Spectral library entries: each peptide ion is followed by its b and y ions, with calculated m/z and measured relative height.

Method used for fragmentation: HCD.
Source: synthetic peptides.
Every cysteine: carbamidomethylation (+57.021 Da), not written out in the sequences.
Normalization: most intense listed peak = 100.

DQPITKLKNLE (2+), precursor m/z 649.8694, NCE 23
148.060 1 y(1)
244.093 30 b(2)
261.145 3 y(2)
341.146 3 b(3)
375.187 3 y(3)
454.230 3 b(4)
503.282 3 y(4)
519.801 6 b(9)++
528.327 100 y(9)++
555.277 1 b(5)
576.343 7 b(10)++
592.356 13 y(10)++
616.366 3 y(5)
744.461 3 y(6)
796.456 2 b(7)
845.509 10 y(7)
924.551 3 b(8)
958.593 3 y(8)
1055.646 31 y(9)

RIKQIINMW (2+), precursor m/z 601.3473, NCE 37
205.097 100 y(1)
263.677 3 b(4)++
270.192 13 b(2)
320.219 14 b(5)++
336.138 36 y(2)
376.761 4 b(6)++
398.287 17 b(3)
433.782 16 b(7)++
499.302 4 b(8)++
526.346 48 b(4)
639.430 59 b(5)
752.514 49 b(6)
866.557 73 b(7)
997.598 18 b(8)

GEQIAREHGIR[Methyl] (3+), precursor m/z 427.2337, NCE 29
187.071 16 b(2)
189.135 8 y(1)
248.653 3 y(4)++
315.130 7 b(3)
359.240 6 y(3)
391.225 6 y(6)++
426.744 52 y(7)++
483.286 68 y(8)++
496.299 5 y(4)
547.315 100 y(9)++
625.342 3 y(5)
784.395 1 b(7)

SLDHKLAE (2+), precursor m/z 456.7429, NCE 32
148.060 100 y(1)
201.123 63 b(2)
219.098 65 y(2)
299.171 31 y(5)++
316.150 11 b(3)
332.182 3 y(3)
356.685 70 y(6)++
383.216 20 b(7)++
413.227 41 y(7)++
453.209 25 b(4)
460.277 59 y(4)
581.304 45 b(5)
597.336 63 y(5)
694.388 47 b(6)
712.362 93 y(6)
765.425 22 b(7)
825.446 3 y(7)

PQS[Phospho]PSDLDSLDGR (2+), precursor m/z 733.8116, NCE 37
175.119 10 y(1)
226.119 47 b(2)
232.140 100 y(2)
347.167 13 y(3)
393.117 30 b(3)
460.251 6 y(4)
537.757 5 y(10)++
547.283 73 y(5)
662.310 45 y(6)
692.229 3 b(6)
775.394 55 y(7)
890.421 26 y(8)
977.453 27 y(9)
1074.506 91 y(10)

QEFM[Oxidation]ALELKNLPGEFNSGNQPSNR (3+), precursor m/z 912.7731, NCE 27
175.119 8 y(1)
258.108 25 b(2)
289.162 5 y(2)
376.194 5 y(3)
405.177 11 b(3)
473.247 86 y(4)
487.226 2 y(9)++
552.212 4 b(4)
553.781 2 b(9)++
560.760 3 y(10)++
601.305 13 y(5)
610.803 5 b(10)++
623.249 6 b(5)
667.345 3 b(11)++
702.319 100 y(13)++
715.348 9 y(6)
736.333 6 b(6)
758.861 9 y(14)++
772.370 32 y(7)
808.903 1 b(14)++
859.402 40 y(8)
865.376 5 b(7)
879.930 12 y(16)++
936.472 14 y(17)++
973.445 41 y(9)
978.460 6 b(8)
982.975 2 b(17)++
1000.993 13 y(18)++
1057.535 11 y(19)++
1093.053 13 y(20)++
1106.555 4 b(9)
1120.513 31 y(10)
1166.571 6 y(21)++
1220.598 3 b(10)
1240.105 13 y(22)++
1249.556 6 y(11)
1304.627 2 y(23)++
1306.577 15 y(12)
1333.682 12 b(11)
1403.630 85 y(13)
1516.714 5 y(14)
1630.757 6 y(15)

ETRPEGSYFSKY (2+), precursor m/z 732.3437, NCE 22
182.081 6 y(1)
310.176 34 y(2)
387.199 15 b(3)
397.208 29 y(3)
460.709 2 b(8)++
534.243 7 b(9)++
539.248 2 y(9)++
544.277 11 y(4)
577.759 12 b(10)++
613.294 12 b(5)
617.299 2 y(10)++
641.807 58 b(11)++
667.822 80 y(11)++
670.315 3 b(6)
707.340 3 y(5)
757.348 10 b(7)
851.393 7 y(7)
920.411 36 b(8)
1067.479 84 b(9)
1077.489 9 y(9)
1154.511 100 b(10)
1282.606 7 b(11)

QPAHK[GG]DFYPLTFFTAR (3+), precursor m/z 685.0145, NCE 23
175.119 2 y(1)
246.156 2 y(2)
347.204 6 y(3)
371.698 2 y(6)++
469.728 2 b(7)++
476.766 100 y(8)++
494.272 20 y(4)
551.259 14 b(8)++
558.298 13 y(9)++
599.786 4 b(9)++
641.341 38 y(5)
656.328 7 b(10)++
676.353 4 b(5)
689.346 4 y(11)++
706.852 5 b(11)++
742.388 66 y(6)
780.386 2 b(12)++
810.414 3 y(12)++
853.920 2 b(13)++
855.472 19 y(7)
878.944 2 y(13)++
914.462 2 y(14)++
938.448 2 b(7)
952.525 99 y(8)
1101.511 12 b(8)
1115.588 4 y(9)

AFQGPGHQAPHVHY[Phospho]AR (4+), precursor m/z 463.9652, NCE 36
175.119 17 y(1)
219.113 14 b(2)
246.156 9 y(2)
313.626 34 y(4)++
363.160 18 y(5)++
431.690 20 y(6)++
432.531 18 y(10)+++
451.538 3 y(11)+++
480.216 31 y(7)++
483.889 18 y(12)+++
489.186 30 y(3)
502.897 20 y(13)+++
515.735 14 y(8)++
626.245 100 y(4)
648.293 10 y(10)++
676.804 17 y(11)++
725.313 54 y(5)
862.372 14 y(6)
959.425 31 y(7)
1030.462 8 y(8)

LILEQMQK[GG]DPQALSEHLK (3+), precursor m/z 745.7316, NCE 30
147.113 11 y(1)
227.175 82 b(2)
260.197 10 y(2)
340.259 13 b(3)
397.256 17 y(3)
469.302 8 b(4)
511.785 47 y(9)++
526.298 8 y(4)
569.299 4 y(10)++
597.361 4 b(5)
613.330 42 y(5)
690.367 11 y(11)++
726.414 35 y(6)
754.397 10 y(12)++
755.390 3 b(12)++
797.452 51 y(7)
819.917 19 y(13)++
883.946 12 y(14)++
925.510 10 y(8)
948.468 26 y(15)++
1005.010 49 y(16)++
1022.563 100 y(9)
1061.552 8 y(17)++
1137.590 31 y(10)
1213.625 8 b(9)
1379.728 8 y(11)

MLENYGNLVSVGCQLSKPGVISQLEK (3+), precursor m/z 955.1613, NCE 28
147.113 7 y(1)
245.132 50 b(2)
276.155 9 y(2)
374.174 24 b(3)
389.239 10 y(3)
485.782 3 y(9)++
488.217 17 b(4)
517.298 3 y(4)
549.830 3 y(10)++
593.346 3 y(11)++
604.330 24 y(5)
649.888 2 y(12)++
651.281 17 b(5)
708.302 2 b(6)
713.917 2 y(13)++
717.414 13 y(6)
793.932 8 y(14)++
816.483 1 y(7)
822.443 41 y(15)++
871.977 17 y(16)++
873.504 5 y(8)
915.493 87 y(17)++
935.429 7 b(8)
965.027 54 y(18)++
970.557 100 y(9)
1021.569 25 y(19)++
1034.498 4 b(9)
1078.591 16 y(20)++
1098.652 15 y(10)
1107.102 61 y(21)++
1185.684 24 y(11)
1188.633 19 y(22)++
1238.122 3 b(23)++
1245.655 18 y(23)++
1298.768 10 y(12)
1310.176 14 y(24)++
1426.826 4 y(13)
1586.857 3 y(14)
1643.879 13 y(15)
1742.947 2 y(16)
1829.979 7 y(17)

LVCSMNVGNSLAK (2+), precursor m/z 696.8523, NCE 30
147.113 10 y(1)
213.160 36 b(2)
218.150 16 y(2)
331.234 6 y(3)
373.190 21 b(3)
418.266 11 y(4)
460.222 5 b(4)
532.309 9 y(5)
589.330 90 y(6)
590.776 25 y(11)++
591.263 5 b(5)
640.310 5 y(12)++
688.399 32 y(7)
705.306 3 b(6)
802.442 61 y(8)
804.374 3 b(7)
933.482 44 y(9)
1020.514 82 y(10)
1180.545 100 y(11)
1279.613 3 y(12)